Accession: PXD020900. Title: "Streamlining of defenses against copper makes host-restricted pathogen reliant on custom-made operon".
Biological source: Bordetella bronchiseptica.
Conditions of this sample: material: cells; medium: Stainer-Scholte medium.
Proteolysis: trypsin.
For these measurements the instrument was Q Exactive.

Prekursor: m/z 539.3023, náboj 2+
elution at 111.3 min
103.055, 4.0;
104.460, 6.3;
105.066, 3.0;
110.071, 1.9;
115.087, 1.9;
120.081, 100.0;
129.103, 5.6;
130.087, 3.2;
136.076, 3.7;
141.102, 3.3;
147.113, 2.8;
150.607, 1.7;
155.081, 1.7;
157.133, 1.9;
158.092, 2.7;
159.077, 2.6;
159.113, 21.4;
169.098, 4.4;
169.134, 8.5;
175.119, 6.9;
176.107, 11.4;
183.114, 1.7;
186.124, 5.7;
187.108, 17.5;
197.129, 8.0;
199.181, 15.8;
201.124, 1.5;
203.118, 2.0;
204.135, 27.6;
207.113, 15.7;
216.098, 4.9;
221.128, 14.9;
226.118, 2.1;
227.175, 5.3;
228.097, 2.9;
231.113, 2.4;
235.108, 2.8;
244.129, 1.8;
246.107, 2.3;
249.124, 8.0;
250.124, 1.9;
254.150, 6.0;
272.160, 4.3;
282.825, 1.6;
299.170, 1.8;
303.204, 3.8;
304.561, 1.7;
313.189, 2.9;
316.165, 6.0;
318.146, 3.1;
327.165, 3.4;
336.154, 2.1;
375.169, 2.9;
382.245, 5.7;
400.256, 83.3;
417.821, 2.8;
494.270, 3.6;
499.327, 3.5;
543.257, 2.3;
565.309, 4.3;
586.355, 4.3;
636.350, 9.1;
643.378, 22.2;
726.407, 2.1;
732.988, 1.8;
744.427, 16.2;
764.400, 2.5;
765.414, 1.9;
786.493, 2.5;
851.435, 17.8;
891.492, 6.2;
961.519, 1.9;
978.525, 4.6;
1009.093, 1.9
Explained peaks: 120.081 = immonium F; 129.103 = y1-H2O; 130.087 = y1-NH3; 147.113 = y1; 159.077 = int TG; 159.113 = a2; 169.098 = b2-H2O; 169.134 = int VP-CO; 186.124 = y2-H2O; 187.108 = b2; 197.129 = int VP; 204.135 = y2; 207.113 = int SF-CO; 221.128 = int FT-CO; 226.118 = int GSV-H2O; 228.097 = int TGS-H2O; 231.113 = int FT-H2O; 235.108 = int SF; 244.129 = int GSV; 246.107 = int TGS; 249.124 = int FT; 254.150 = int PVG; 303.204 = y3; 313.189 = y7-H2O++; 316.165 = b3-H2O; 318.146 = int SFT-H2O; 336.154 = int SFT; 382.245 = y4-H2O; 400.256 = y4; 499.327 = y5; 586.355 = y6; 643.378 = y7; 726.407 = y8-H2O; 744.427 = y8; 891.492 = y9; 978.525 = y10
Suggested sequence: VSFTGSVPVGK (confidence 99%)
Modified residues: none; Monoisotopic mass: 1076.5866 Da; Precursor error: +3.2 ppm; Matched intensity: 74%; Bonds covered: 10 of 10; Source protein: Aldehyde dehydrogenase (NAD) family protein (L490_4892, A0ABR4RFT1); Protein's organism: Bordetella bronchiseptica; Residues whose order the peaks leave open: none
Likely co-fragmented peptide: LLSQAATAFR/2 at m/z 539.31, with 175.119 = y1; 227.175 = b2; 494.270 = y4; 565.309 = y5; 636.350 = y6; 851.435 = y8